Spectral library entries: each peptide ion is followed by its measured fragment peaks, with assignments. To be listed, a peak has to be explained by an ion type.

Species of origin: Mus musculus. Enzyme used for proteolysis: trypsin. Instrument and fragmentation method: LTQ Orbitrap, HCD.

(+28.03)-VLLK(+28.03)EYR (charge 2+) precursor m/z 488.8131
moz=175.119; h=0.047; label=y1
moz=241.191; h=0.013; label=b2
moz=338.182; h=0.153; label=y2
moz=383.302; h=0.040; label=int. LLK(+28.03)
moz=467.223; h=0.011; label=y3
moz=510.401; h=0.017; label=b4
moz=512.345; h=0.049; label=int. LLK(+28.03)E
moz=606.324; h=0.012; label=y4-NH3
moz=623.352; h=0.021; label=y4
moz=639.444; h=0.021; label=b5
moz=719.410; h=0.010; label=y5-NH3
moz=736.436; h=0.089; label=y5
moz=831.509; h=0.015; label=y6-H2O
moz=832.493; h=0.099; label=y6-NH3
moz=849.519; h=1.000; label=y6
How sure: 85%
Alternatives: (+28.03)-VLIK(+28.03)EYR	5%

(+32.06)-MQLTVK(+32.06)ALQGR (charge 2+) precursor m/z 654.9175
moz=136.109; h=1.000; label=a1
moz=158.092; h=0.017; label=y1-NH3
moz=175.119; h=0.171; label=y1
moz=242.149; h=0.024; label=int. QL
moz=264.167; h=0.024; label=a2
moz=292.164; h=0.073; label=b2
moz=360.197; h=0.021; label=y3
moz=405.250; h=0.026; label=b3
moz=444.289; h=0.020; label=y8-NH3++
moz=488.282; h=0.018; label=b4-H2O
moz=506.293; h=0.026; label=b4
moz=509.340; h=0.020; label=y9++
moz=544.320; h=0.051; label=y5
moz=646.408; h=0.024; label=precursor-NH3++
moz=704.478; h=0.068; label=y6
moz=765.517; h=0.022; label=b6
moz=803.542; h=0.072; label=y7
moz=904.588; h=0.089; label=y8
moz=1017.674; h=0.181; label=y9
moz=1127.728; h=0.104; label=y10-H2O
moz=1128.705; h=0.190; label=y10-NH3
moz=1145.732; h=0.994; label=y10
How sure: 90%

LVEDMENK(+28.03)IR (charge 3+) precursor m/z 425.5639
moz=158.092; h=0.157; label=y1-NH3
moz=175.119; h=0.982; label=y1
moz=185.165; h=0.781; label=a2
moz=201.123; h=0.174; label=int. VE-CO
moz=213.159; h=0.107; label=b2
moz=217.081; h=0.087; label=int. ED-CO
moz=227.066; h=0.095; label=int. ED-H2O
moz=229.117; h=0.080; label=int. VE
moz=245.077; h=0.178; label=int. ED
moz=271.177; h=0.142; label=y2-NH3
moz=279.690; h=0.436; label=y4++
moz=288.203; h=0.140; label=y2
moz=344.146; h=0.082; label=int. VED
moz=344.211; h=0.080; label=y5++
moz=401.215; h=0.080; label=y6-NH3++
moz=409.731; h=1.000; label=y6++
moz=444.330; h=0.105; label=y3
moz=467.243; h=0.275; label=y7++
moz=522.759; h=0.346; label=y8-H2O++
moz=531.766; h=0.464; label=y8++
moz=541.346; h=0.148; label=y4-NH3
moz=558.374; h=0.313; label=y4
moz=581.298; h=0.158; label=y9++
moz=670.386; h=0.144; label=y5-NH3
moz=687.416; h=0.341; label=y5
moz=818.456; h=0.236; label=y6
moz=916.458; h=0.080; label=y7-NH3
moz=933.485; h=0.328; label=y7
moz=1062.526; h=0.158; label=y8
How sure: 90%